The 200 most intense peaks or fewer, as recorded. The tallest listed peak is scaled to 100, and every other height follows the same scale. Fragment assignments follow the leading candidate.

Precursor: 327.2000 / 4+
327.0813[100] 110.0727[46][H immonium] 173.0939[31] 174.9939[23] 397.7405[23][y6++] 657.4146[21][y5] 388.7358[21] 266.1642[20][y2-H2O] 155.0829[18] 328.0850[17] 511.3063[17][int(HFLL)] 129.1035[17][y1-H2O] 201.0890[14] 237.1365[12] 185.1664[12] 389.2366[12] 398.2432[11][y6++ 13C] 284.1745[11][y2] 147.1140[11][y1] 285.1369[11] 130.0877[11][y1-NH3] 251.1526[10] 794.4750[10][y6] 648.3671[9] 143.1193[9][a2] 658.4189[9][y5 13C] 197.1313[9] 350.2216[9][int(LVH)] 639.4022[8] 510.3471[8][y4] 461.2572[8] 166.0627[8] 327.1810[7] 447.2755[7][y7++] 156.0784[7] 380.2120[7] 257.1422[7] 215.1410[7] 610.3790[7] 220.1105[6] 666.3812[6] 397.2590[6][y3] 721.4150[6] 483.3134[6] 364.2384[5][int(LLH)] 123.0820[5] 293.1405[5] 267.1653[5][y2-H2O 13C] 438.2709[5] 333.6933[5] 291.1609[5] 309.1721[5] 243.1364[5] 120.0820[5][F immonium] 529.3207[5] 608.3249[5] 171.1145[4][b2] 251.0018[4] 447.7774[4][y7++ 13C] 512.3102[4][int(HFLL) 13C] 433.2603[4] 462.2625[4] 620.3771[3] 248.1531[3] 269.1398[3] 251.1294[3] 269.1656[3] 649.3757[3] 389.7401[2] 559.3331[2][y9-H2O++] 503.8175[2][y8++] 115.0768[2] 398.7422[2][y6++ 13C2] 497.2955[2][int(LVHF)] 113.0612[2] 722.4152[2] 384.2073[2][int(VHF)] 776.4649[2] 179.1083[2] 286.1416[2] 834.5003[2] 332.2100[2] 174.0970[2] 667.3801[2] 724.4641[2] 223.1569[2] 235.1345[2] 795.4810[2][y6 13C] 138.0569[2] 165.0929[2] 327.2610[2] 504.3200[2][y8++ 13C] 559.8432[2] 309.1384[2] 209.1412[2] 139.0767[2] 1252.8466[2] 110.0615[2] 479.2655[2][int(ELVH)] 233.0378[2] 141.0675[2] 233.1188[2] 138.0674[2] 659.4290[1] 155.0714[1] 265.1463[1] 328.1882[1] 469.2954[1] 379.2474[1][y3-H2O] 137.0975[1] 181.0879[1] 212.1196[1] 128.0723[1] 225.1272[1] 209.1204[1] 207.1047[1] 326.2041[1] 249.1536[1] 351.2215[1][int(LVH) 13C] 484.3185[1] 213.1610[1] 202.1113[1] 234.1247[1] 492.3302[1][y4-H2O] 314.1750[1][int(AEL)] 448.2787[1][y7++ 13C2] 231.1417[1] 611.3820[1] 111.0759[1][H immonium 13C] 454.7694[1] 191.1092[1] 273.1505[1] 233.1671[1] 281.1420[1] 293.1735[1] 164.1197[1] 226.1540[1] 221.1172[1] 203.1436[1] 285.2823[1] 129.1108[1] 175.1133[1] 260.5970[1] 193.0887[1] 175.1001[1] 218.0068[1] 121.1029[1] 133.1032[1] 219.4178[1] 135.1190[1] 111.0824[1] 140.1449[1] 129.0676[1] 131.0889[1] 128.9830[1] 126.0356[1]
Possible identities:
  VAELVHFLLHK | 99%
Modifications: none | Formula: C63H100N16O14 | Calculated mass: 1304.7605 Da | Error: +7.9 ppm | Explained intensity: 35%

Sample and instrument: Sample: Homo sapiens. Peptides were produced with trypsin as the protease. Fragmented by HCD.